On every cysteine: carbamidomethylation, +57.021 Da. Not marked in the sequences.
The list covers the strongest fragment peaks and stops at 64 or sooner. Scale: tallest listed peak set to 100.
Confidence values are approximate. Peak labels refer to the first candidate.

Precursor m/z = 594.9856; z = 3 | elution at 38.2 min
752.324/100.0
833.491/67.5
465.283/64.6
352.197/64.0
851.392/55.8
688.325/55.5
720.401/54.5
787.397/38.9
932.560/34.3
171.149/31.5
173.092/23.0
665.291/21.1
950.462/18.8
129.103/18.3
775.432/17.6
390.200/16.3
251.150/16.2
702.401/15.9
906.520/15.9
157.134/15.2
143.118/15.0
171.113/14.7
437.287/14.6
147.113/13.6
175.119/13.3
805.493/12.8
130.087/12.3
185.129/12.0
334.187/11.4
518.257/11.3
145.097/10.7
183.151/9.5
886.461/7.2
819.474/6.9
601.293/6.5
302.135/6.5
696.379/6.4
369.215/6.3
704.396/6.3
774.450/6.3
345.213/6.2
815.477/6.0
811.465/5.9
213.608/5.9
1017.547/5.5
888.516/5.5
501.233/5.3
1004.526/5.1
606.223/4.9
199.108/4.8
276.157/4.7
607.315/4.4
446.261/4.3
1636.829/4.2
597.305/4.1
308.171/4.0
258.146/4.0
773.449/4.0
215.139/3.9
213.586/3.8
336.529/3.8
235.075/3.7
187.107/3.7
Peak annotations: 147.113 (y(1) +K), 276.157 (y(2) +E), 390.200 (y(3) +N), 518.257 (y(4) +Q), 665.291 (y(5) +M[Oxidation]), 752.324 (y(6) +S), 851.392 (y(7) +V), 950.462 (y(8) +V), 215.139 (b(2) +LT), 352.197 (b(3) +H), 465.283 (b(4) +L), 720.401 (b(7) +PTG), 833.491 (b(8) +I), 932.560 (b(9) +V), 1636.829 (b(15)), 129.103 (y(1)-18), 130.087 (y(1)-17), 258.146 (y(2)-18), 501.233 (y(4)-17), 601.293 (y(5)-64), 688.325 (y(6)-64), 787.397 (y(7)-64), 886.461 (y(8)-64), 334.187 (b(3)-18), 702.401 (b(7)-18), 815.477 (b(8)-18), 437.287 (a(4)), 805.493 (a(8)), 143.118 (internal-GI-28), 171.113 (internal-GI), 187.107 (internal-VS), 199.108 (internal-PT), 235.075 (internal-SM[Oxidation]), 251.150 (internal-HL), 369.215 (internal-LPTG)
Rank 1: LTHLPTGIVVSM[Oxidation]QNEK (60%); else ITHLPTGIVVSM[Oxidation]QNEK (20%); else ITHLPTGLVVSM[Oxidation]QNEK (10%); else ITHIPTGLVVSM[Oxidation]QNEK (10%)
Leucine and isoleucine cannot be told apart here.
Observed mass: 1781.935 Da

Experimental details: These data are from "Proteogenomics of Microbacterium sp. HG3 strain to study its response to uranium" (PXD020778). Material from Microbacterium sp. was analysed. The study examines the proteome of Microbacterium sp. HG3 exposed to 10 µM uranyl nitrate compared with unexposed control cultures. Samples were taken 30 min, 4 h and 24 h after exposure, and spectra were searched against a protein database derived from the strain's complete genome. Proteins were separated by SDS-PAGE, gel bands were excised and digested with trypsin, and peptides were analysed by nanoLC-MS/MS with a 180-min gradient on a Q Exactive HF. Recorded for this sample: strain: HG3. Enzyme used for proteolysis: trypsin. Measured on Q Exactive HF.